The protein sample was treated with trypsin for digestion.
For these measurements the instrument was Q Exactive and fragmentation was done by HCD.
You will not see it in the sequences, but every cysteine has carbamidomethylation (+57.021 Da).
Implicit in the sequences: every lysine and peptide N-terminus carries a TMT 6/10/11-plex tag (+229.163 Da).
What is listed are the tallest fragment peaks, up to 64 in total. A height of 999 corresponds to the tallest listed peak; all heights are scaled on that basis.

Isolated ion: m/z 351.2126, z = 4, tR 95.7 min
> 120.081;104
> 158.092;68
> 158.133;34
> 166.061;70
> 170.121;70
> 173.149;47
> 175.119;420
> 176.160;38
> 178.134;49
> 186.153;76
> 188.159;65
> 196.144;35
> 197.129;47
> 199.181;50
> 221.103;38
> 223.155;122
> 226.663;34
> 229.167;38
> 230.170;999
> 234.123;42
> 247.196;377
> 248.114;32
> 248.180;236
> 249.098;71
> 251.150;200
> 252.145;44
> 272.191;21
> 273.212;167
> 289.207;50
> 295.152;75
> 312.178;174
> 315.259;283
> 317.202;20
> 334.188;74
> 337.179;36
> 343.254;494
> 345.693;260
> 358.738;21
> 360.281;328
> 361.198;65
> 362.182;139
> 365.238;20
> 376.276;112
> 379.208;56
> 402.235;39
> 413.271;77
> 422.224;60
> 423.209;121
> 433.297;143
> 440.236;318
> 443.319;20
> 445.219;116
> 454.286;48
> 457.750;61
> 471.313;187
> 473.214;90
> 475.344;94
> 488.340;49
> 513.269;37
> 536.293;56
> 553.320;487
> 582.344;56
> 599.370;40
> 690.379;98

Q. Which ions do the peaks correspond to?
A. {"y1 +R": 175.119, "y2 +H": 312.178, "y3 +Q": 440.236, "y4 +L": 553.320, "y5 +H": 690.379, "y5 2+": 345.693, "y6 2+ +L": 402.235, "b1 +L": 343.254, "b2 +Q": 471.313, "b3 +Q": 599.370, "y1-NH3": 158.092, "y2-NH3": 295.152, "y3-H2O": 422.224, "y3-NH3": 423.209, "y4-NH3": 536.293, "y5-NH3 2+": 337.179, "y7-NH3 2+": 457.750, "b2-NH3": 454.286, "b3-NH3": 582.344, "a1": 315.259, "a2": 443.319, "int LH-CO": 223.155, "int LH": 251.150, "int QLH": 379.208, "intact tag": 230.170}

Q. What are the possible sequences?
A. {"LQQLHLQHR": "99%"}

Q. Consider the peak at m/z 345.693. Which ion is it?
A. The m/z 345.693 peak is y5 2+, meaning the last 5 residues (HLQHR), charge 2+.

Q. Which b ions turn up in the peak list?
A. b1, b2 and b3.

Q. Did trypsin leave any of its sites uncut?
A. Missed cleavages: none.